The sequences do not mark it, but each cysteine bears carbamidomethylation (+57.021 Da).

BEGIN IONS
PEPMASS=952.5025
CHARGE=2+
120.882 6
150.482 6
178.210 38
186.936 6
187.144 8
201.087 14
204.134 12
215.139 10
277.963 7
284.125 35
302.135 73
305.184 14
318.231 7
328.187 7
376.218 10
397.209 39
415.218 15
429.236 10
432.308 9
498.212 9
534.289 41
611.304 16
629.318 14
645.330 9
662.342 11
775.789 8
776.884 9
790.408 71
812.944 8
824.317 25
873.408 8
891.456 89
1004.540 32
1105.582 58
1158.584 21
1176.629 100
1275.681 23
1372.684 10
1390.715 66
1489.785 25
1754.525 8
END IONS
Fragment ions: internal-TI-CO = 187.144, b2 = 201.087, y2 = 204.134, internal-TI = 215.139, b3-H2O = 284.125, b3 = 302.135, y3 = 305.184, internal-IVD = 328.187, y4 = 376.218, b4-H2O = 397.209, b4 = 415.218, internal-TIVD = 429.236, y6 = 534.289, b6-H2O = 611.304, b6 = 629.318, y7-NH3 = 645.330, y7 = 662.342, y9 = 790.408, y10 = 891.456, y11 = 1004.540, y12 = 1105.582, y13 = 1176.629, y14 = 1275.681, y15-H2O = 1372.684, y15 = 1390.715, y16 = 1489.785
Best hit: AETIVDVATLTGAQGTATGK (confidence 99%)
Modifications: none; Elemental formula: C80H138N22O31; Matched intensity: 82%; Bonds covered: 15 of 19; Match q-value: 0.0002; Measured neutral mass: 1902.990 Da; Stretches of unproven order: A1-E2, G12-A13, G15-T16, G19-K20

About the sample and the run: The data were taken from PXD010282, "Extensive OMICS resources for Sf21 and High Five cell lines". Species listed for the study: Spodoptera frugiperda and Trichoplusia ni. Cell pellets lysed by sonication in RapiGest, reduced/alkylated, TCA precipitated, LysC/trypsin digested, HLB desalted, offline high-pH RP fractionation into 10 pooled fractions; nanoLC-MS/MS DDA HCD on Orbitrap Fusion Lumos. Conditions of this sample: strain: High Five; material: cells; extract: tryptic peptides, high pH reversed-phase prefractionated; method: MaxQuant Andromeda peak list, HCD FTMS. Protein digestion was performed with trypsin. Fragment peaks have been charge-reduced to 1+ wherever their charge could be determined.